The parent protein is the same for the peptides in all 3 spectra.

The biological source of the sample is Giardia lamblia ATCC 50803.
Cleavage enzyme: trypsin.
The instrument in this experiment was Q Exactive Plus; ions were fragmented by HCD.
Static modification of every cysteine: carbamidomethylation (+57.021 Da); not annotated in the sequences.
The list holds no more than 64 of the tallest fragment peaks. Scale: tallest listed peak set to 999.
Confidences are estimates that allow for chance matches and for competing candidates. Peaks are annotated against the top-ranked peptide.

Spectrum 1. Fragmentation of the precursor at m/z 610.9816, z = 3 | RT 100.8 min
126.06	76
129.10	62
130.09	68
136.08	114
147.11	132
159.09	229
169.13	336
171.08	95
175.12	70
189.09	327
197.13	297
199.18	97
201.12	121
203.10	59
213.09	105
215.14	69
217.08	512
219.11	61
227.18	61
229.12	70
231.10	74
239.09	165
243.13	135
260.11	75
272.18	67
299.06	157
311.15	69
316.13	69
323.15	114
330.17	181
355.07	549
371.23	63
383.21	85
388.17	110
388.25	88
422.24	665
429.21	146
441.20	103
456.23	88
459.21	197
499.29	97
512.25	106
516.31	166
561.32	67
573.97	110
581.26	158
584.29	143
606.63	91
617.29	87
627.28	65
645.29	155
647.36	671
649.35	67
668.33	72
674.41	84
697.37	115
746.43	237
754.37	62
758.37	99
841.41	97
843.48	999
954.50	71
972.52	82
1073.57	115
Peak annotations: 147.11 is y1 +K, 388.25 is y3 +QI, 516.31 is y4 +Q, 647.36 is y5 +M, 746.43 is y6 +V, 843.48 is y7 +P, 422.24 is y7²⁺, 972.52 is y8 +E, 1073.57 is y9 +T, 217.08 is b2 +SE, 330.17 is b3 +L, 459.21 is b4 +E, 645.29 is b5 +W, 758.37 is b6 +L, 129.10 is y1-H2O, 130.09 is y1-NH3, 371.23 is y3-NH3, 499.29 is y4-NH3, 954.50 is y8-H2O, 441.20 is b4-H2O, 627.28 is b5-H2O, 841.41 is b7-H2O, 189.09 is a2, 617.29 is a5, 169.13 is int(PV-CO), 197.13 is int(PV), 203.10 is int(TE-CO), 213.09 is int(TE-H2O), 215.14 is int(LT), 231.10 is int(TE), 243.13 is int(EL), 260.11 is int(MQ), 316.13 is int(EW), 388.17 is int(MQQ), 429.21 is int(LEW), 456.23 is int(PVMQ), 584.29 is int(PVMQQ), 697.37 is int(PVMQQI), 159.09 is W immonium
Ranked matches:
- SELEWLTEPVMQQIK (99%)

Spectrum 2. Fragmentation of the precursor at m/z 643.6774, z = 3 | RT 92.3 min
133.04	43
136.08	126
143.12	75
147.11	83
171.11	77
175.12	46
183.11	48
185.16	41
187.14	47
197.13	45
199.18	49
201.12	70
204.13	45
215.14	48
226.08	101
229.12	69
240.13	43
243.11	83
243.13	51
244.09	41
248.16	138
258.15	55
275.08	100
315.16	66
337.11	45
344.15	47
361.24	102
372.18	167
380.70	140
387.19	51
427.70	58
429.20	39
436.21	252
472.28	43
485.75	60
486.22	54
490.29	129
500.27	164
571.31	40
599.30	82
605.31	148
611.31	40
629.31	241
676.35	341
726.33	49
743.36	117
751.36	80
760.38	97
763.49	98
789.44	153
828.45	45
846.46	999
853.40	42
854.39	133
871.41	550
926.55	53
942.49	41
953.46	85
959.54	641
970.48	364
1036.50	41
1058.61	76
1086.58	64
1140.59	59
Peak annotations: 147.11 is y1 +K, 248.16 is y2 +T, 361.24 is y3 +L, 490.29 is y4 +E, 605.31 is y5 +D, 676.35 is y6 +A, 789.44 is y7 +L, 846.46 is y8 +G, 959.54 is y9 +I, 1058.61 is y10 +V, 258.15 is b2 +KE, 387.19 is b3 +E, 500.27 is b4 +L, 629.31 is b5 +E, 315.16 is b5²⁺, 743.36 is b6 +N, 372.18 is b6²⁺, 871.41 is b7 +Q, 436.21 is b7²⁺, 970.48 is b8 +V, 485.75 is b8²⁺, 1140.59 is b10 +IG, 472.28 is y4-H2O, 828.45 is y8-H2O, 240.13 is b2-H2O, 611.31 is b5-H2O, 726.33 is b6-NH3, 853.40 is b7-H2O, 854.39 is b7-NH3, 427.70 is b7-NH3²⁺, 953.46 is b8-NH3, 942.49 is a8, 143.12 is int(IG-CO), 171.11 is int(IG), 187.14 is int(LT-CO), 197.13 is int(LT-H2O), 215.14 is int(LT), 226.08 is int(EN-H2O), 243.11 is int(NQ), 243.13 is int(EL), 244.09 is int(EN), 429.20 is int(LADE), 486.22 is int(ELEN)
Ranked matches:
- KEELENQVIGLADELTK (99%)

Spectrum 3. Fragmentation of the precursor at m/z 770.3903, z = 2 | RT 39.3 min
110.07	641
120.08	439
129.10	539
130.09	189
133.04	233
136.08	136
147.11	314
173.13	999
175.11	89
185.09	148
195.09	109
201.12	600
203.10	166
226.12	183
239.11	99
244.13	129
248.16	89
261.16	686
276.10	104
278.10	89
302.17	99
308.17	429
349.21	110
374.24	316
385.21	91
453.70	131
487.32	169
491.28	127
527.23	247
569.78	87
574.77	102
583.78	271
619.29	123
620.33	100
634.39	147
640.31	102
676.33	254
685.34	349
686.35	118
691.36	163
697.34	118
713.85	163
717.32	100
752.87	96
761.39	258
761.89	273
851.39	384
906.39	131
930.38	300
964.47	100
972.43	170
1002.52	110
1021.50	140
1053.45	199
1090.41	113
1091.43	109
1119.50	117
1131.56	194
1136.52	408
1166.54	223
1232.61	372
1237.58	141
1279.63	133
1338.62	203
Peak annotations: 147.11 is y1 +K, 261.16 is y2 +N, 374.24 is y3 +L, 487.32 is y4 +L, 634.39 is y5 +F, 1002.52 is y8 +CAH, 1131.56 is y9 +E, 1232.61 is y10 +T, 685.34 is y11²⁺ +H, 713.85 is y12²⁺ +G, 308.17 is b3 +LGH, 906.39 is b8, 453.70 is b8²⁺, 1053.45 is b9 +F, 527.23 is b9²⁺, 1166.54 is b10 +L, 583.78 is b10²⁺, 1279.63 is b11 +L, 640.31 is b11²⁺, 697.34 is b12²⁺ +N, 129.10 is y1-H2O, 130.09 is y1-NH3, 244.13 is y2-NH3, 676.33 is y11-H2O²⁺, 574.77 is b10-H2O²⁺, 761.39 is precursor-H2O²⁺, 761.89 is precursor-NH3²⁺, 195.09 is int(GH), 239.11 is int(HT), 110.07 is H immonium, 120.08 is F immonium, 133.04 is C(cam) immonium
Ranked matches:
- LGHTECAHFLLNK (99%)

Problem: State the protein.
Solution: Ankyrin repeat protein 1 (GL50803_0027925, A8B440, Giardia intestinalis).

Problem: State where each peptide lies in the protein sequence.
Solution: KEELENQVIGLADELTK (495-511), SELEWLTEPVMQQIK (591-605), LGHTECAHFLLNK (745-757).

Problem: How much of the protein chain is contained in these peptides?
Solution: The coverage comes to 45 of 786 residues, or 6%.